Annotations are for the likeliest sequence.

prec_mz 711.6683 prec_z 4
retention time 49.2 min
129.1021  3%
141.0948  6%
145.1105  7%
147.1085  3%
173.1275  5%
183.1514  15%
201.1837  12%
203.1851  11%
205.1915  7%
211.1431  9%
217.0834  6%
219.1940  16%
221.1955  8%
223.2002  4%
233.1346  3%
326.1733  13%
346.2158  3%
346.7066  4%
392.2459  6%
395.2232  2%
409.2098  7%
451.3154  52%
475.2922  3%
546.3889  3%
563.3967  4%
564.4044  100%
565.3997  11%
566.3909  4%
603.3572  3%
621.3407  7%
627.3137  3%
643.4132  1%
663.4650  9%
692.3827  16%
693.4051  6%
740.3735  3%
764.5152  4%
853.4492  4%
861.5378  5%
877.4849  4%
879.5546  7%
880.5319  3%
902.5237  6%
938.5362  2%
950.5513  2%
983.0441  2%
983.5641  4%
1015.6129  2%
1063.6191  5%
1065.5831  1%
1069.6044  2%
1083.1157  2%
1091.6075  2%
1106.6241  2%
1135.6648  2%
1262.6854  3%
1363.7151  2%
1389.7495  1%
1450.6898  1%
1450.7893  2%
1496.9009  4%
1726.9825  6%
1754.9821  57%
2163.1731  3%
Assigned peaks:
| m/z | ion |
|---|---|
| 564.40 | y2 |
| 1754.98 | b14 |
| 451.32 | y1 |
| 692.38 | b4 |
| 326.17 | PLD internal |
| 663.47 | y3 |
| 211.14 | PL internal |
| 621.34 | b3 |
| 879.55 | y5 |
| 902.52 | b6 |
| 1726.98 | a14 |
| 217.08 | DT internal |
| 392.25 | b1 |
| 861.54 | y5-H2O |
| 764.52 | y4 |
| 1496.90 | b11 |
| 546.39 | y2-H2O |
| 2163.17 | b18-H2O |
| 983.04 | b16 2+ |
| 1015.61 | b7 |
Proposed peptides:
* (itraq8)-STQAPLIIRPDSGNPLDTVLK(itraq8), 99%
Mods: an iTRAQ 8-plex tag on the N-terminus and an iTRAQ 8-plex tag on K21 | Theoretical neutral mass: 2842.6378 Da | Precursor error: +2.2 ppm | Intensity explained: 62% | From protein: Nicotinamide phosphoribosyltransferase (NAMPT, P43490) | Species: Homo sapiens | Order taken from the database: T2-Q3, P5-L6, I8-D11, S12-N14, P15-L16

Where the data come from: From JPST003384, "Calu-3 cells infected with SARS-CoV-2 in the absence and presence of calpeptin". organism=Homo sapiens. Recorded for this sample: strain: Calu-3; material: cells. The sample was digested using trypsin. The peptides were measured on TripleTOF 5600.